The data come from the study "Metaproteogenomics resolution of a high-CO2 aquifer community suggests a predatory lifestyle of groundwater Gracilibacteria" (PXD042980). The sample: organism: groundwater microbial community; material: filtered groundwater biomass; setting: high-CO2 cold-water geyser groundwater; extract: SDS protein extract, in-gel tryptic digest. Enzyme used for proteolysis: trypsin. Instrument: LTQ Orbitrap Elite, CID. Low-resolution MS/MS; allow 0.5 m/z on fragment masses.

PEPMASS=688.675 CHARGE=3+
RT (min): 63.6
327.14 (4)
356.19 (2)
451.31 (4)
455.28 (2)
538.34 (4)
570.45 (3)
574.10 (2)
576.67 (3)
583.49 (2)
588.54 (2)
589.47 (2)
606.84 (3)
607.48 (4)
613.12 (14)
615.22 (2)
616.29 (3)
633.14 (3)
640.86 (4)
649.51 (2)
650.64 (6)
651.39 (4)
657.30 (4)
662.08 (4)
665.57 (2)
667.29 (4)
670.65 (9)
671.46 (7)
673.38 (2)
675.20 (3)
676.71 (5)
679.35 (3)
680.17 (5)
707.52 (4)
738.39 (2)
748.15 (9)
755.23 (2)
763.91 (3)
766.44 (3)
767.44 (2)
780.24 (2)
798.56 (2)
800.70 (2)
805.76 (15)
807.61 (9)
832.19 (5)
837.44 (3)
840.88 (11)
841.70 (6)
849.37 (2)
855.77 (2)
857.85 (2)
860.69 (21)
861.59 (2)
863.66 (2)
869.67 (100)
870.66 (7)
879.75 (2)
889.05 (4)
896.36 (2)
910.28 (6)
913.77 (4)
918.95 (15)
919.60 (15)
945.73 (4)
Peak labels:
451.31 → y3
538.34 → y4
766.44 → y6
748.15 → y14^2
805.76 → y15^2
840.88 → y16^2
869.67 → y17^2
918.95 → y18^2
613.12 → y18^3
327.14 → b4
455.28 → b6
570.45 → b7
807.61 → b18^2
860.69 → y17-H2O^2
767.44 → y6 M+1
Peptide call: GGLVGADGATHAGSFDLSYLR
Estimated probability: 0.99
Not ruled out: none
Mods: none | Molecular formula: C90H138N26O30 | Calculated mass: 2063.0072 Da | Backbone bonds with an ion: 8 of 20 | Measured neutral mass: 2063.003 Da